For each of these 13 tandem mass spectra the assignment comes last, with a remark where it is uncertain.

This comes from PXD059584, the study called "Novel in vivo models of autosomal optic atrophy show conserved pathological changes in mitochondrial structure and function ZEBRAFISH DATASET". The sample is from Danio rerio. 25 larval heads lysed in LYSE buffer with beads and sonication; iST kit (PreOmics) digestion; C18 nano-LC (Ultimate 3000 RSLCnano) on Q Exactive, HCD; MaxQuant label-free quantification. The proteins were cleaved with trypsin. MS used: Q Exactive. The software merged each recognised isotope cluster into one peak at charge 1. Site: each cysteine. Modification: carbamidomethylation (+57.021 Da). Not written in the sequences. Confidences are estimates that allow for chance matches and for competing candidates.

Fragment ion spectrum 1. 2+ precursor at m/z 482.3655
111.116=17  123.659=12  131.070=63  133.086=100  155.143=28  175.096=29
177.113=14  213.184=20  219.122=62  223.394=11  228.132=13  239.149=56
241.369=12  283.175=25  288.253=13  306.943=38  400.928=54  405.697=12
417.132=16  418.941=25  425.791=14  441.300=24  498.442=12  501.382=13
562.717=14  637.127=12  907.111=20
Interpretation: unassigned
Precursor neutral mass: 962.716 Da

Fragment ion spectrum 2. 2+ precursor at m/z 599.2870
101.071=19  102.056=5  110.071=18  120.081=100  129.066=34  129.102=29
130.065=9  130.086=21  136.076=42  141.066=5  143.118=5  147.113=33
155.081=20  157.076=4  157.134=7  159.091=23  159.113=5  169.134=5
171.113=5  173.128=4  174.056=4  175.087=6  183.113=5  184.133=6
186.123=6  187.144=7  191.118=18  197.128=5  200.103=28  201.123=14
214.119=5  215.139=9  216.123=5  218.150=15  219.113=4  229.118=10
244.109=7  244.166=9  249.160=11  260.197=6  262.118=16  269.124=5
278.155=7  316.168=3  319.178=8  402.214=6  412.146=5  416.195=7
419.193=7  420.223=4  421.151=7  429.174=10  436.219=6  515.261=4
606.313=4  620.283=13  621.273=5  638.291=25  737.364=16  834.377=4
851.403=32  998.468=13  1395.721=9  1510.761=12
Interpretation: TSASPGHVCGPK
Conf.: weak
Precursor neutral mass: 1196.559 Da
Fragment annotation: y1 +K = 147.113 | y2 +P = 244.166 | b7 = 638.291 | b8 +V = 737.364 | y1-H2O = 129.102 | y1-NH3 = 130.086 | b7-H2O = 620.283 | imm. H = 110.071

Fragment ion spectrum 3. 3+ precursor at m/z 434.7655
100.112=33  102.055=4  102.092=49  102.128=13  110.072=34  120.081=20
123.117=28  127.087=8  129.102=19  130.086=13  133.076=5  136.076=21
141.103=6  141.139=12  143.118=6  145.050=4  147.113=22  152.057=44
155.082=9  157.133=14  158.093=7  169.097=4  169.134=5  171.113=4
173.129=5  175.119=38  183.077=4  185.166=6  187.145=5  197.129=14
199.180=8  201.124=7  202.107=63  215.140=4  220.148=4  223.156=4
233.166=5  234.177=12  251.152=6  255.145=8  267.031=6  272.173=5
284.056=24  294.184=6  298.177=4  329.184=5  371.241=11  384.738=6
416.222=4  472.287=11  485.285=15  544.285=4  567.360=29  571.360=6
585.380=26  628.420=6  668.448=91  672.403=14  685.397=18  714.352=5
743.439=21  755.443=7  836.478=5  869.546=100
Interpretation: no reliable match
Precursor neutral mass: 1301.275 Da

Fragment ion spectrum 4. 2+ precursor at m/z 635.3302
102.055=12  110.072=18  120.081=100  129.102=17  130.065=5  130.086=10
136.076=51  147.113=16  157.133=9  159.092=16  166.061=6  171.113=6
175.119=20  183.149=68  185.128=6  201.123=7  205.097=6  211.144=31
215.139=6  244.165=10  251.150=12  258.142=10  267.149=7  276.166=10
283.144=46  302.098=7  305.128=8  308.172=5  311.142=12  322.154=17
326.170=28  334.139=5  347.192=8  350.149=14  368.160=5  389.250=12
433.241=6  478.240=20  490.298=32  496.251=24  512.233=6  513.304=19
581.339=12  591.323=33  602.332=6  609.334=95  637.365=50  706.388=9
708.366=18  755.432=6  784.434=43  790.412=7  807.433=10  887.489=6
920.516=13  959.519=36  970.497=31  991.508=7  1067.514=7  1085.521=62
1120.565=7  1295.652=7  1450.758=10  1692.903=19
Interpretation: no confident match
Precursor neutral mass: 1268.646 Da

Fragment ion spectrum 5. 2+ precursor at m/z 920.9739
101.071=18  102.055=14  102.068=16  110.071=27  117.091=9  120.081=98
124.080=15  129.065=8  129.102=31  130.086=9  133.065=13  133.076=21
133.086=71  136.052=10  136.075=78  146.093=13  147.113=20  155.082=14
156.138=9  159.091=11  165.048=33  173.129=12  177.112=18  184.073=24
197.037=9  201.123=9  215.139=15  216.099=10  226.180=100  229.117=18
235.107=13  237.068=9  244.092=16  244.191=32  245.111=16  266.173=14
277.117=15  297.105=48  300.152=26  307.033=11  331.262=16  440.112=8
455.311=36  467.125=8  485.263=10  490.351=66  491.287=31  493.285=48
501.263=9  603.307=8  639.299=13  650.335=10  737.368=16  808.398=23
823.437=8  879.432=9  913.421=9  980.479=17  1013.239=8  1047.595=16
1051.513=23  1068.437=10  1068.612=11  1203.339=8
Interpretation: not identified
Precursor neutral mass: 1839.933 Da

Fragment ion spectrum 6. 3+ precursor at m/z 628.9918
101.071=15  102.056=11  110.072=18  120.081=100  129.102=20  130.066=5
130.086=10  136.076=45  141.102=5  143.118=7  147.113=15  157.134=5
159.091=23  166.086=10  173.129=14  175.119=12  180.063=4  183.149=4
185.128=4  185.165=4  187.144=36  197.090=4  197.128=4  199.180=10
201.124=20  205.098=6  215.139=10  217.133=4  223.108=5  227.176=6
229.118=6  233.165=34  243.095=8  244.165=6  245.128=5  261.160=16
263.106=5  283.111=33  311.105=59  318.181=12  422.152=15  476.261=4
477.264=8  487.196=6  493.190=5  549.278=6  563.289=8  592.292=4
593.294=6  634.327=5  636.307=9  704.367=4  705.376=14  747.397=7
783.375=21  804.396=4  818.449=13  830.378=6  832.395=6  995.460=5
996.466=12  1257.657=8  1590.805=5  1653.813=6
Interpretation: ILDTVSSVSSLFSNPYR
Conf.: weak
Precursor neutral mass: 1883.954 Da
Fragment annotation: y1 +R = 175.119 | y4 +NPY = 549.278 | y5 +S = 636.307 | y6 +F = 783.375 | b2 +IL = 227.176 | a2 = 199.180 | imm. F = 120.081 | imm. Y = 136.076

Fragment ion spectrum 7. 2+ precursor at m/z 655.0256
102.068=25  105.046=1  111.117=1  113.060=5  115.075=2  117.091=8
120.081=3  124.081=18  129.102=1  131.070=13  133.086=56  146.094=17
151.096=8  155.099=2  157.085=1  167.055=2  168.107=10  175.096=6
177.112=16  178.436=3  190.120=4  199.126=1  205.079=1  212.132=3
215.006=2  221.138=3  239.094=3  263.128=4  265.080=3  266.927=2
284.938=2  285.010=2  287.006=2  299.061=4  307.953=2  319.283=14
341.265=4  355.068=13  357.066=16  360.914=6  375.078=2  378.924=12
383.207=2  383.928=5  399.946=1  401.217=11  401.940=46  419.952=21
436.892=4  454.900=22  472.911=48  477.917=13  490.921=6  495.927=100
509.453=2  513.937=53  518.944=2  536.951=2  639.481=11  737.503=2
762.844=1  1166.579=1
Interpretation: unassigned
Precursor neutral mass: 1308.037 Da

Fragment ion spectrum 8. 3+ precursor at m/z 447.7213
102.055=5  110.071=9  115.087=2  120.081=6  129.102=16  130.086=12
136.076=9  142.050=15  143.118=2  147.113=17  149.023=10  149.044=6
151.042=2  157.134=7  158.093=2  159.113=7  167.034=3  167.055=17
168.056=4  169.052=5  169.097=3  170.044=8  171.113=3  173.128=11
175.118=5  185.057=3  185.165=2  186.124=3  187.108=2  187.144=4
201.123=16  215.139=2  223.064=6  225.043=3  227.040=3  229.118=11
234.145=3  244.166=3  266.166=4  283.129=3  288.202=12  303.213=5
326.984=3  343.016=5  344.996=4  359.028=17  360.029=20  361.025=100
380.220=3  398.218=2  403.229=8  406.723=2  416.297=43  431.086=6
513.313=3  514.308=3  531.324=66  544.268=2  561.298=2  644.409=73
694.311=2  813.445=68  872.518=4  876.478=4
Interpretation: not identified
Precursor neutral mass: 1340.142 Da

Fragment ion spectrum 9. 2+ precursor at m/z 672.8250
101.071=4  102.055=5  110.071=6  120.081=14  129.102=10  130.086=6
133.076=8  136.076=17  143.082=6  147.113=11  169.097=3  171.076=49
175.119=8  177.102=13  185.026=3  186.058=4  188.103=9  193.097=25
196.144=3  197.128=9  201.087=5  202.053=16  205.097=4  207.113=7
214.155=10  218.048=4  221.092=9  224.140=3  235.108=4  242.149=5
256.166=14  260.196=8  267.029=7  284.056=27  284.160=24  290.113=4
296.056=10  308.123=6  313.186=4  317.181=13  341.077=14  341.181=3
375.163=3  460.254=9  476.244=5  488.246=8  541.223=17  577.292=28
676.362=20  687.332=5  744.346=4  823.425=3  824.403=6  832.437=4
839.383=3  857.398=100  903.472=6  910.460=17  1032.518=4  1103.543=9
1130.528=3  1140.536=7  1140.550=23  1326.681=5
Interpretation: unassigned
Precursor neutral mass: 1343.635 Da

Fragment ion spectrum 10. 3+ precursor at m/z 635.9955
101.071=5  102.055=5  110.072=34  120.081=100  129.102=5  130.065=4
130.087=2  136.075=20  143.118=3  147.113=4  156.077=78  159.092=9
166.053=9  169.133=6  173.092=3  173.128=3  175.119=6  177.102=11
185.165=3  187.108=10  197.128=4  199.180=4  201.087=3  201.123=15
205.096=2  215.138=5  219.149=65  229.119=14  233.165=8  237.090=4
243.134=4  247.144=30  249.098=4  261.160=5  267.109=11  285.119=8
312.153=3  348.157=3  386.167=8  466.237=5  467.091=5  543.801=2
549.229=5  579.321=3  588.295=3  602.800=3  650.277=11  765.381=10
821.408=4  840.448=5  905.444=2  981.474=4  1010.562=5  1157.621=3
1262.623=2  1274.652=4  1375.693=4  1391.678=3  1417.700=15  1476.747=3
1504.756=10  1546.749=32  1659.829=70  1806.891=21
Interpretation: LTSQTSMADLPQEMILK
Conf.: moderate
Precursor neutral mass: 1904.965 Da
Fragment annotation: y1 +K = 147.113 | y9^2 = 543.801 | y10 +A = 1157.621 | y10^2 = 579.321 | y12 +SM = 1375.693 | y13 +T = 1476.747 | b2 +LT = 215.138 | y1-H2O = 129.102 | y1-NH3 = 130.087 | b2-H2O = 197.128 | imm. Q = 101.071 | imm. E = 102.055

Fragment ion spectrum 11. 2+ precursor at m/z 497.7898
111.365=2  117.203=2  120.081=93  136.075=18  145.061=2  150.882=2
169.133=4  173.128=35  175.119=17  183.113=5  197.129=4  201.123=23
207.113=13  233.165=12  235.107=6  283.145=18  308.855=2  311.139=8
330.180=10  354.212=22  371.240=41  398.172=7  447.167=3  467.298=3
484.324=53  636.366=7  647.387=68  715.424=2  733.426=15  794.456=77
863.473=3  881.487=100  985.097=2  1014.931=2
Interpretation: not identified
Precursor neutral mass: 993.565 Da

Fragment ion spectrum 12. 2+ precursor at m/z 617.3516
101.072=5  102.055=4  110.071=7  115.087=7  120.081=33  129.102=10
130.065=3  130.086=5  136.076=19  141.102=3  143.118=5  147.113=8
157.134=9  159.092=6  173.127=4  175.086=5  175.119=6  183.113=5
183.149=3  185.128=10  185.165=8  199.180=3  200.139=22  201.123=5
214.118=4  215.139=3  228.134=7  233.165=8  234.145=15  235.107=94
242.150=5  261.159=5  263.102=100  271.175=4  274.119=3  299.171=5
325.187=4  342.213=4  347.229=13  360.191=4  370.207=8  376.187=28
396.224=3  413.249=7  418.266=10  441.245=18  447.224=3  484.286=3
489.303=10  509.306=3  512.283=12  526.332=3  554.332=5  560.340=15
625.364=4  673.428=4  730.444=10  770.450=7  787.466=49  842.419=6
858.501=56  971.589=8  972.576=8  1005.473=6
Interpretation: DFLAGGIAAAISK
Conf.: strong
Chemical formula: C56H92N14O17
Cleavages seen: 11 of 12
Precursor neutral mass: 1232.689 Da
Stretches of unproven order: D1-F2
Fragment annotation: y1 +K = 147.113 | y2 +S = 234.145 | y3 +I = 347.229 | y4 +A = 418.266 | y5 +A = 489.303 | y6 +A = 560.340 | y7 +I = 673.428 | y8 +G = 730.444 | y9 +G = 787.466 | y10 +A = 858.501 | y11 +L = 971.589 | b2 +DF = 263.102 | b3 +L = 376.187 | b4 +A = 447.224 | y1-H2O = 129.102 | y1-NH3 = 130.086 | a2 = 235.107 | int(LA-CO) = 157.134 | int(IS-CO) = 173.127 | int(IS-H2O) = 183.113 | int(LA) = 185.128 | int(IS) = 201.123 | int(AAA) = 214.118 | int(GGI) = 228.134 | int(FL-CO) = 233.165 | int(LAG) = 242.150 | int(FL) = 261.159 | int(LAGG) = 299.171 | imm. F = 120.081

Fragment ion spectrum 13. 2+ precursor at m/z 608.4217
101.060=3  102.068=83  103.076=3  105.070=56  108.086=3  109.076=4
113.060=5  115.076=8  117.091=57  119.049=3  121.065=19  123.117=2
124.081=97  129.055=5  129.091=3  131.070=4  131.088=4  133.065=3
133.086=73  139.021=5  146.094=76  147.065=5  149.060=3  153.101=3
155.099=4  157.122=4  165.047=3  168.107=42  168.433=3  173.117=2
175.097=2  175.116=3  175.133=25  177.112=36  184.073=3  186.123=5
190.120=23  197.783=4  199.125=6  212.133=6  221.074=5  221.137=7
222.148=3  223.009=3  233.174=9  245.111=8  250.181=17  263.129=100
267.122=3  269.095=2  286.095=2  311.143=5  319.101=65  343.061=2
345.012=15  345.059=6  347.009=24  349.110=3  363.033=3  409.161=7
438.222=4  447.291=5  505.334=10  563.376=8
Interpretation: unknown
Precursor neutral mass: 1214.829 Da